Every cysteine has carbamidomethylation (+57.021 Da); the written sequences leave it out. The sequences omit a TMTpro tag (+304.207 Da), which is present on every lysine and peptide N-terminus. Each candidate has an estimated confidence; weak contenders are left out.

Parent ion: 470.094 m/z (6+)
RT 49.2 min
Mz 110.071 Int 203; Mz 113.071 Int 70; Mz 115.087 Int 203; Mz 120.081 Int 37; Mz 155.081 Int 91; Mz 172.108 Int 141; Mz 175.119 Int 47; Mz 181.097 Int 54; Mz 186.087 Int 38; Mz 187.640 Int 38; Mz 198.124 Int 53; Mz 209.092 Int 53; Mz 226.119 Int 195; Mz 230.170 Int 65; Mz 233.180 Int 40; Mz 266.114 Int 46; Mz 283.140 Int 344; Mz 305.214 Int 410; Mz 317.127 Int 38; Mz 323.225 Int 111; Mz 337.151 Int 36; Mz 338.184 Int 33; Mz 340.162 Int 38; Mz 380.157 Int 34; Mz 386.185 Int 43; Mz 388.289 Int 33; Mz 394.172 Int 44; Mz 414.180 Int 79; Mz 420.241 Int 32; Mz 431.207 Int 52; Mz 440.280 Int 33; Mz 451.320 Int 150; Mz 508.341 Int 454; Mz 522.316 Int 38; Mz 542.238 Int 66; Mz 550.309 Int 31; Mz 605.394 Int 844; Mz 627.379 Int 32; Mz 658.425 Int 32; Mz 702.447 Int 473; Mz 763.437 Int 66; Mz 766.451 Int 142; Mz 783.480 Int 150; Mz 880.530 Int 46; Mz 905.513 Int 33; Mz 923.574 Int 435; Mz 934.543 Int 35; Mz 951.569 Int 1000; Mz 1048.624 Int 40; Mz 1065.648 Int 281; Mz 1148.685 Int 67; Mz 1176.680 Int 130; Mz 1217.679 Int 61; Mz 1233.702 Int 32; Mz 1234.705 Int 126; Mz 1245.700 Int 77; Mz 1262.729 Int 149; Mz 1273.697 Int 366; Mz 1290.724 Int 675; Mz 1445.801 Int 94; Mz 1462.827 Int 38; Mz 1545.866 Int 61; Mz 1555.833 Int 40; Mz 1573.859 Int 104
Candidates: {"PPQRPAPQGGPGQPQGMQPPGK": 0.99}
Mods: only the fixed ones | Elemental formula: C111[13C]14H201N33[15N]4O34S | Intensity explained: 73% | Bond coverage: 12 of 21 | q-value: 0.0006 | Organism: Rattus norvegicus | Specificity: one end was not made by the enzyme
Ions assigned:
- 951.569: b6
- 605.394: y3
- 1290.724: b10
- 702.447: y4
- 508.341: y2
- 923.574: a6
- 305.214: intact tag
- 1273.697: b10-NH3
- 283.140: int(PQG)
- 226.119: int(PQ)
- 451.320: y1
- 783.480: b4
- 1262.729: a10
- 766.451: b4-NH3
- 1176.680: b8
- 155.081: int(GP)
- 414.180: int(PQGM)
- 1148.685: a8
- 542.238: int(PQGMQ)
- 198.124: int(PQ-CO)
- 880.530: b5
- 1555.833: b13-NH3
- 1048.624: b7
- 186.087: int(QG)
- 317.127: int(QGM)
- 340.162: int(PQGG)
- 934.543: b6-NH3
- 1233.702: b9
- 627.379: b3
- 550.309: int(PQRPA)

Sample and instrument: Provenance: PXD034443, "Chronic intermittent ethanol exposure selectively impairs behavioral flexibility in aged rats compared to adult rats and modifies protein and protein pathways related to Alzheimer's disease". The specimen is from Rattus norvegicus. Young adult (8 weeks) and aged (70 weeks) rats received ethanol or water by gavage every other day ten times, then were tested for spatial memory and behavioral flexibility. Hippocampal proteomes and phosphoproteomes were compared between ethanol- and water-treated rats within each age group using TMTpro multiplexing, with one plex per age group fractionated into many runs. Experimental condition: material: hippocampus; time: young adult (8 weeks old at start); tmt mix: ethanol gavage and water gavage rats; fraction: 7. The proteins had been digested by trypsin. Data were collected on Q Exactive HF.